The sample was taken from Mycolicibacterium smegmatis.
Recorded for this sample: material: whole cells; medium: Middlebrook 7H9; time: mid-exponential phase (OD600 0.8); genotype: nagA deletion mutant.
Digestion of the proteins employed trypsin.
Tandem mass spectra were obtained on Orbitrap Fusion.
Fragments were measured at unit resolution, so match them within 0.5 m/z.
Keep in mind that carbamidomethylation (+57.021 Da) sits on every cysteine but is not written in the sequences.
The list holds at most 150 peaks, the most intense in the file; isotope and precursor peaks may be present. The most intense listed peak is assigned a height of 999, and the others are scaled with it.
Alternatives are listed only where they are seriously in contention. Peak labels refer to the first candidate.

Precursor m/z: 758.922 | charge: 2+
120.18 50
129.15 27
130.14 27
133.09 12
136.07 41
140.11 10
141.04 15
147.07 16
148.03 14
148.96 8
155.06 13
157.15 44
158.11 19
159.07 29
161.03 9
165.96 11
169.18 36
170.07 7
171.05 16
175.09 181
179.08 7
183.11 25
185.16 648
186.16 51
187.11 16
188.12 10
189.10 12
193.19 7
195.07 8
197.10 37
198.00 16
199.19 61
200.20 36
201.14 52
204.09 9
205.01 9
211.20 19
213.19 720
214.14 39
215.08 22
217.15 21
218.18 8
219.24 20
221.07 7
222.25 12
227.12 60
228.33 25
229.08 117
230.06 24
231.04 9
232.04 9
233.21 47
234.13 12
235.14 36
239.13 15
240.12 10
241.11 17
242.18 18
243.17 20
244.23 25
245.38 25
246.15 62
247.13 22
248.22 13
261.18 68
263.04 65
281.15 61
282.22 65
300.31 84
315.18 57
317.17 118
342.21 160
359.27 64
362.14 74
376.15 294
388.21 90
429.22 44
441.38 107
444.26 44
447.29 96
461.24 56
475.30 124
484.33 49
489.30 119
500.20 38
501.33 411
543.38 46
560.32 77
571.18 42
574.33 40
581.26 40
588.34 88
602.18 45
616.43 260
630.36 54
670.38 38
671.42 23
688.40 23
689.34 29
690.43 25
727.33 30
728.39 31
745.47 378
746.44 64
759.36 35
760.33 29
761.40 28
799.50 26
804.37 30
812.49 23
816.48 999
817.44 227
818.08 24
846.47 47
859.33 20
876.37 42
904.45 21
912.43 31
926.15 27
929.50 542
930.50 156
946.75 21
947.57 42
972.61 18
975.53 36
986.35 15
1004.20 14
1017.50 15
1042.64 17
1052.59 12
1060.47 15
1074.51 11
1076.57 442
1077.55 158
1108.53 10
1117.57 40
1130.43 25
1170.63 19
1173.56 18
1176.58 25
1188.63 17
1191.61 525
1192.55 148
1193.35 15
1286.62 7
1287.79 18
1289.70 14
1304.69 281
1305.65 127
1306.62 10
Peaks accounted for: 175.09 -> y1 +R, 246.15 -> y2 +A, 317.17 -> y3 +A, 388.21 -> y4 +A, 501.33 -> y5 +L, 616.43 -> y6 +D, 745.47 -> y7 +E, 816.48 -> y8 +A, 929.50 -> y9 +L, 1076.57 -> y10 +F, 1191.61 -> y11 +D, 1304.69 -> y12 +L, 213.19 -> b2 +VL, 441.38 -> b4 +LD, 588.34 -> b5 +F, 157.15 -> y1-H2O, 229.08 -> y2-NH3, 484.33 -> y5-NH3, 727.33 -> y7-H2O, 728.39 -> y7-NH3, 799.50 -> y8-NH3, 185.16 -> a2, 560.32 -> a5, 120.18 -> imm(F), 746.44 -> y7 isotope, 817.44 -> y8 isotope, 930.50 -> y9 isotope, 1077.55 -> y10 isotope, 1192.55 -> y11 isotope, 1305.65 -> y12 isotope
Assignment: VLLDFLAEDLAAAR
Confidence: secure
Competing matches: none close
Molecular formula: C69H113N17O21; Calculated mass: 1515.8297 Da; Bonds covered: 12 of 13; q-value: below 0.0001